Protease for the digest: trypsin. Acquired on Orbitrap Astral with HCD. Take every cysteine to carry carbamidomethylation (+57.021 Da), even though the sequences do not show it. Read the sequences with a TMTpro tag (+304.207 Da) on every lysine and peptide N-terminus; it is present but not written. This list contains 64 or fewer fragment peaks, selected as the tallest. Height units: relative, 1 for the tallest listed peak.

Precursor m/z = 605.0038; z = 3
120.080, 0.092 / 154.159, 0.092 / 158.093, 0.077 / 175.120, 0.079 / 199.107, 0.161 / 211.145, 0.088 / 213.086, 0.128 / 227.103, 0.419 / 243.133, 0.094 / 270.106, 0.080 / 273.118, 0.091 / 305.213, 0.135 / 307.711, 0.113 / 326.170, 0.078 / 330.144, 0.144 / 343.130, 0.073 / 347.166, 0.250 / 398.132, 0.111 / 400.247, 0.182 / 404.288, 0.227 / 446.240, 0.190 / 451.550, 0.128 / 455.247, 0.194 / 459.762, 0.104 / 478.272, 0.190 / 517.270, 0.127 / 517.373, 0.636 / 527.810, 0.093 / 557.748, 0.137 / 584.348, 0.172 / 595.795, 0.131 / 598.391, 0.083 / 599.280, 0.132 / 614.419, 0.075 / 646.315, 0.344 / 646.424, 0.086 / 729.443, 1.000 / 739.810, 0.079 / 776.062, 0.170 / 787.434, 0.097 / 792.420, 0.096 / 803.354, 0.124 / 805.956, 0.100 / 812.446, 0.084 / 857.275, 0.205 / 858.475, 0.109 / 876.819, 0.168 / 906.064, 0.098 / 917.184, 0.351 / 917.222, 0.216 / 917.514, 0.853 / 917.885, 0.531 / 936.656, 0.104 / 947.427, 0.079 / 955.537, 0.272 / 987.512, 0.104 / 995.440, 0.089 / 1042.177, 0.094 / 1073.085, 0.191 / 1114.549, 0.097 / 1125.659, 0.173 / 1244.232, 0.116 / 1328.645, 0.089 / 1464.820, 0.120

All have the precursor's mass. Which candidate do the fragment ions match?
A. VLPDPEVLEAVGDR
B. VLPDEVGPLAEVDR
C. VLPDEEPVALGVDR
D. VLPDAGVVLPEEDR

VLPDPEVLEAVGDR, choice A.

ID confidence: confident, 99%
Matched peaks: 175.120 (y1), 347.166 (y3), 446.240 (y4), 517.270 (y5), 646.315 (y6), 858.475 (y8), 987.512 (y9), 404.288 (b1), 517.373 (b2), 614.419 (b3), 729.443 (b4), 955.537 (b6), 158.093 (y1-NH3), 273.118 (y2-NH3), 330.144 (y3-NH3), 326.170 (int. LPD), 305.213 (cleaved tag)